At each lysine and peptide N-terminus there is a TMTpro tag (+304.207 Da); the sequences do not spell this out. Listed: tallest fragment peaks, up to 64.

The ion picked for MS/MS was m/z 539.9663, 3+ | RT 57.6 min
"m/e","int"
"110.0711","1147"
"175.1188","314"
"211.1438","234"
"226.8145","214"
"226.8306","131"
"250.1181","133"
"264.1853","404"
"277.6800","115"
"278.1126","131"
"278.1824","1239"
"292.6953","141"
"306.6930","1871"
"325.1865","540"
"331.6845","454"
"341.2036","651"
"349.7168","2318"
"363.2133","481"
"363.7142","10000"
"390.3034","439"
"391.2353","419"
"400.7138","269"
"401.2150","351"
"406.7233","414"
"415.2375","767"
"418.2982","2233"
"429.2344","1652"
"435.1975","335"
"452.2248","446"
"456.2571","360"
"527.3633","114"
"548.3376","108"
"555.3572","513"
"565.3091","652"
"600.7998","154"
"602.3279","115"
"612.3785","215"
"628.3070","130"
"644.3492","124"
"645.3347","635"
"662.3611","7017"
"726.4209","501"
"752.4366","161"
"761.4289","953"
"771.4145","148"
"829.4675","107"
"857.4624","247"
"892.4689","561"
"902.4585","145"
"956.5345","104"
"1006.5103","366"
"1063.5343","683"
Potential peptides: {"LHGNMVPLNYR": 0.99}
Modified residues: only the fixed ones; Chemical formula: C66[13C]7H117N19[15N]2O18S; Calculated mass: 1616.8782 Da; Intensity explained: 81%; Cleavages seen: 9 of 10; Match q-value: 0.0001; Precursor neutral mass: 1616.877 Da; Residues the ladder does not order: N9-Y10
Peak assignments:
m/z 175.1188: y1
m/z 452.2248: y3
m/z 565.3091: y4
m/z 662.3611: y5
m/z 331.6845: y5²⁺
m/z 761.4289: y6
m/z 892.4689: y7
m/z 1006.5103: y8
m/z 1063.5343: y9
m/z 600.7998: y10²⁺
m/z 418.2982: b1
m/z 555.3572: b2
m/z 278.1824: b2²⁺
m/z 612.3785: b3
m/z 306.6930: b3²⁺
m/z 726.4209: b4
m/z 363.7142: b4²⁺
m/z 857.4624: b5
m/z 429.2344: b5²⁺
m/z 956.5345: b6
m/z 435.1975: y3-NH3
m/z 645.3347: y5-NH3
m/z 390.3034: a1
m/z 527.3633: a2
m/z 829.4675: a5
m/z 211.1438: int PL
m/z 250.1181: int NY-CO
m/z 278.1126: int NY
m/z 325.1865: int PLN
m/z 110.0711: imm(H)

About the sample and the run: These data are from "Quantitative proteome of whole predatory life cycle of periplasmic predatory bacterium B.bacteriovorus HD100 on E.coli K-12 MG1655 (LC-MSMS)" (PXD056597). Source organism: Bdellovibrio bacteriovorus HD100. Recorded for this sample: strain: HD100 and K-12 MG1655; material: cell pellet; genotype: wild type; medium: Ca/HEPES buffer. Digest: trypsin. For these measurements the instrument was Orbitrap Fusion Lumos.